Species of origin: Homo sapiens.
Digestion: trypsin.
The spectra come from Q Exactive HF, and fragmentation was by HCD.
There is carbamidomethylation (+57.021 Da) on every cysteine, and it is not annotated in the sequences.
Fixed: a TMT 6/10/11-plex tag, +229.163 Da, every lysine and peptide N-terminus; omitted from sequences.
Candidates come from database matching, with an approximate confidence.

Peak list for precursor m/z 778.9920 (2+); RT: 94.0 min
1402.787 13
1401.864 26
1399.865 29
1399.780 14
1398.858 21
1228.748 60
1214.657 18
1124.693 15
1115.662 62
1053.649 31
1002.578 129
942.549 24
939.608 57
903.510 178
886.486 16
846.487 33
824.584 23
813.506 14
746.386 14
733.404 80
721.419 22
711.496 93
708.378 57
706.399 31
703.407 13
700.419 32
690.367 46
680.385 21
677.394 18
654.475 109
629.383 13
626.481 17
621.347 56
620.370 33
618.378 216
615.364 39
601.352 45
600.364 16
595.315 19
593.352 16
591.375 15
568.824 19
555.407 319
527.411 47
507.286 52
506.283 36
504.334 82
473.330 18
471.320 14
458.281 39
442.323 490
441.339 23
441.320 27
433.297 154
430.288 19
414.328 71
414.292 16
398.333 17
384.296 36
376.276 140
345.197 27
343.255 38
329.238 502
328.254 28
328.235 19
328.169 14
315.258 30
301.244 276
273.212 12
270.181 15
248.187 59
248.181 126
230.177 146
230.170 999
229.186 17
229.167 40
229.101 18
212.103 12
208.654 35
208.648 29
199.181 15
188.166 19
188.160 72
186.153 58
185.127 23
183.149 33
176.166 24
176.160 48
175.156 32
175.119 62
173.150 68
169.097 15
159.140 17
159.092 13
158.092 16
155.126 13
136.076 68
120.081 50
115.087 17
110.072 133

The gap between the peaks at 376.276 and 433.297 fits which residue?
The two peaks differ by 57.021; this matches glycine (G), residue mass 57.021.

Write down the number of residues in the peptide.
The peptide is 11 residues long.

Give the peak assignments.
{"y1 +K": 376.276, "y2 +G": 433.297, "y3 +A": 504.334, "y4 +N": 618.378, "y5 +D": 733.404, "y6 +L": 846.487, "y7 +G": 903.510, "y8 +V": 1002.578, "y9 +I": 1115.662, "y10 +I": 1228.748, "b1 +V": 329.238, "b2 +I": 442.323, "b3 +I": 555.407, "b4 +V": 654.475, "b5 +G": 711.496, "b6 +L": 824.584, "b7 +D": 939.608, "b8 +N": 1053.649, "b9 +A": 1124.693, "y4-18": 600.364, "y4-17": 601.352, "y7-17": 886.486, "a1": 301.244, "a2": 414.328, "a3": 527.411, "a4": 626.481, "internal-IVG": 270.181, "cleaved tag": 230.170}

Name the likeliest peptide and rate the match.
VIIVGLDNAGK [99%]

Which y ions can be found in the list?
y1, y2, y3, y4, y5, y6, y7, y8, y9 and y10.

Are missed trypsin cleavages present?
Missed cleavages: none.